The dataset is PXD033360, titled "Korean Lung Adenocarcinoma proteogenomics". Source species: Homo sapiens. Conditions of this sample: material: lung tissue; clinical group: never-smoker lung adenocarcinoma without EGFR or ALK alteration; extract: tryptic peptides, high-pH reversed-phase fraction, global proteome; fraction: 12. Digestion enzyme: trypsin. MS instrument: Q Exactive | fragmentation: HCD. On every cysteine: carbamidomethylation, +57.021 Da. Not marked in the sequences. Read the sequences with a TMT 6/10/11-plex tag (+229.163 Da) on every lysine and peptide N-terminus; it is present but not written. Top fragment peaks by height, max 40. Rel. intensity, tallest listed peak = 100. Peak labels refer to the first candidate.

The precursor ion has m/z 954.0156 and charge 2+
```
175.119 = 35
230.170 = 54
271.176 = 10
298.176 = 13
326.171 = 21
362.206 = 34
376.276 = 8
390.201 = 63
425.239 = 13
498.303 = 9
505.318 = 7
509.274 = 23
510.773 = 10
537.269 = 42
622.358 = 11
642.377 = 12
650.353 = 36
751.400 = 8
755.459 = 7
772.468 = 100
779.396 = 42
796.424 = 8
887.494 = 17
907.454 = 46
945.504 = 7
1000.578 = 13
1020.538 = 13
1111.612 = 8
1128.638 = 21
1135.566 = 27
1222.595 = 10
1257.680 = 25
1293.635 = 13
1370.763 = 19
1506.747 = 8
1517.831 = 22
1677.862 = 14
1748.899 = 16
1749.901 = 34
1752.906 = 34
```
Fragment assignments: y1 +R (175.12) | y7 (772.47) | y8 +D (887.49) | y9 +I (1000.58) | y10 +Q (1128.64) | y11 +E (1257.68) | y12 +L (1370.76) | y13 +F (1517.83) | b1 +C (390.20) | b2 +F (537.27) | b3 +L (650.35) | b4 +E (779.40) | b5 +Q (907.45) | b6 +I (1020.54) | b7 +D (1135.57) | b8 +S (1222.60) | b9 +A (1293.64) | b11 +VN (1506.75) | y2-NH3 (271.18) | y4-NH3 (498.30) | y10-NH3 (1111.61) | a1 (362.21) | a2 (509.27) | a3 (622.36) | a4 (751.40) | precursor-NH3 2+ (945.50) | tag ion (230.17)
Likeliest peptide: CFLEQIDSAVNIIR
Estimated confidence: 99%
PTMs: only the fixed ones
Formula: C81[13C]4H140N21[15N]O25S
Calculated mass: 1906.0185 Da
Mass error: -1.0 ppm
Cleavages seen: 11 of 13
Protein match: 2'-5'-oligoadenylate synthase 2 (OAS2, P29728)